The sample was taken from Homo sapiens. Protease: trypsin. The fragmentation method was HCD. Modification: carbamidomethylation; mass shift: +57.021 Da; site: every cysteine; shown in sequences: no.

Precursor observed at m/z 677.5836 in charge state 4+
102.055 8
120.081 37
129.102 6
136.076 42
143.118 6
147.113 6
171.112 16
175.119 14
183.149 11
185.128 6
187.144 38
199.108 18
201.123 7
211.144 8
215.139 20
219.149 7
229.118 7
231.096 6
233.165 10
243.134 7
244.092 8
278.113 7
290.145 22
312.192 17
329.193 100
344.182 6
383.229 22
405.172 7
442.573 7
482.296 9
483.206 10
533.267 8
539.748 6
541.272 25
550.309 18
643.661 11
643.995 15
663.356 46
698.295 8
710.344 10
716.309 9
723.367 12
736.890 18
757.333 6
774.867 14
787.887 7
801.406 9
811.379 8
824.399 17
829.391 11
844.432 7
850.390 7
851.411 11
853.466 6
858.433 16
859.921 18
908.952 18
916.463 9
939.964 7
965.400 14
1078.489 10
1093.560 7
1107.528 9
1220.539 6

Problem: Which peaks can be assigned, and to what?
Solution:
175.119: y1 +R
290.145: y2 +D
405.172: y3 +N[Deamidated]
533.267: y4 +K
550.309: y9++
663.356: y11++ +PE
442.573: y11+++
736.890: y12++ +F
801.406: y13++ +E
858.433: y14++ +N
939.964: y15++ +Y
716.309: b6
829.391: b7 +L
698.295: b6-H2O
811.379: b7-H2O
102.055: E immonium
120.081: F immonium
136.076: Y immonium

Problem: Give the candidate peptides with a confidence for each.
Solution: QETEVELYNEFPEPIKLDKN[Deamidated]DR, 99%